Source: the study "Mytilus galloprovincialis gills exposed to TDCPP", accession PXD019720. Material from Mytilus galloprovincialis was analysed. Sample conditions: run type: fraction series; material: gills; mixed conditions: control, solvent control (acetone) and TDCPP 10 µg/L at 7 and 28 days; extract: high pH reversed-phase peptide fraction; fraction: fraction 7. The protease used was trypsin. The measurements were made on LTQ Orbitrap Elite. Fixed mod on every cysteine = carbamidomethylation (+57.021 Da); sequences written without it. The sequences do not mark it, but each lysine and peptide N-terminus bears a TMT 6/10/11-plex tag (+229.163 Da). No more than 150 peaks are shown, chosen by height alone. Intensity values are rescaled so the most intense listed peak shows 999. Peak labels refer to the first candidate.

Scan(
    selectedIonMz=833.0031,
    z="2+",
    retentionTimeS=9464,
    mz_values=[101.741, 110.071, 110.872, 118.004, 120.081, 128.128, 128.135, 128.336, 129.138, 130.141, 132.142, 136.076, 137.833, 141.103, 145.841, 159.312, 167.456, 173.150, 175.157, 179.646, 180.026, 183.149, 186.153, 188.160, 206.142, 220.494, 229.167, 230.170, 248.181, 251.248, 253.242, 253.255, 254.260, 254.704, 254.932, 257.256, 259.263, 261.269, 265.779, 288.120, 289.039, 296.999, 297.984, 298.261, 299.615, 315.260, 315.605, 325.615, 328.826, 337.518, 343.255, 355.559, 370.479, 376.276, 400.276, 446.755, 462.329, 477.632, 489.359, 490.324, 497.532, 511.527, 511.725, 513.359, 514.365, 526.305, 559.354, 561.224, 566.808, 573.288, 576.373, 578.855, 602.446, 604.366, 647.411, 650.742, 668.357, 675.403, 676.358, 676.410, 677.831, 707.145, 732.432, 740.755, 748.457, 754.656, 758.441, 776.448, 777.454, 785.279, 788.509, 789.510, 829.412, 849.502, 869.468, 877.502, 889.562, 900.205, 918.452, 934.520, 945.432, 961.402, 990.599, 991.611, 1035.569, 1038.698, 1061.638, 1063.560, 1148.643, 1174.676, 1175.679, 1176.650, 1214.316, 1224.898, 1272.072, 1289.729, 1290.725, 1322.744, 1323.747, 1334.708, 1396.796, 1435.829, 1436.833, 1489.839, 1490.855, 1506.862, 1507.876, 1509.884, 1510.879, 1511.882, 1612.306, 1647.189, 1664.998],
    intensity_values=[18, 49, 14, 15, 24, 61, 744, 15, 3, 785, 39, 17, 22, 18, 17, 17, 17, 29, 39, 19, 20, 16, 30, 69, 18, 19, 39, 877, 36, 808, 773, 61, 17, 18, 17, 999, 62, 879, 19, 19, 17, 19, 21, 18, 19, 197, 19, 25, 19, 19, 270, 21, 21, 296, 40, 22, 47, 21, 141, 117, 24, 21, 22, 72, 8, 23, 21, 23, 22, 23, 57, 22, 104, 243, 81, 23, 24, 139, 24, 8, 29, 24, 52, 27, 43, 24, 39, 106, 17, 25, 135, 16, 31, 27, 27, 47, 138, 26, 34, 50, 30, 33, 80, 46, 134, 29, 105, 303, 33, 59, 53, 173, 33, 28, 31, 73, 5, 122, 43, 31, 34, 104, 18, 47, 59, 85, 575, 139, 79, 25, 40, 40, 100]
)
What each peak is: 376.276: y1 +K, 489.359: y2 +L, 602.446: y3 +L, 788.509: y5 +GE, 889.562: y6 +T, 990.599: y7 +T, 1061.638: y8 +A, 1322.744: y10 +FN, 343.255: b1 +L, 490.324: b2 +F, 604.366: b3 +N, 675.403: b4 +A, 776.448: b5 +T, 877.502: b6 +T, 934.520: b7 +G, 1063.560: b8 +E, 1176.650: b9 +L, 1289.729: b10 +L, 758.441: b5-H2O, 315.260: a1, 462.329: a2, 576.373: a3, 647.411: a4, 748.457: a5, 849.502: a6, 1035.569: a8, 1664.998: prec, 288.120: int TGE, 120.081: imm F, 230.170: tag ion, 128.128: reporter ion, 128.135: reporter ion, 129.138: reporter ion, 130.141: reporter ion, 676.410: b4 M+1, 777.454: b5 M+1, 789.510: y5 M+1, 1290.725: b10 M+1, 1323.747: y10 M+1
Top hit: LFNATTGELLK
Estimated confidence: 99%
Modified residues: only the fixed ones
Calculated monoisotopic mass: 1663.9915 Da
Error: +0.1 ppm
Explained intensity: 47%
Bonds covered: 10 of 10
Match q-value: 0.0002
From protein: Anaphase-promoting complex subunit 4-like WD40 domain-containing protein (MGAL_10B028271, A0A8B6BXY5)
Residues: 67-77
Protein's organism: Mytilus galloprovincialis
Order not fixed by the main ion series: none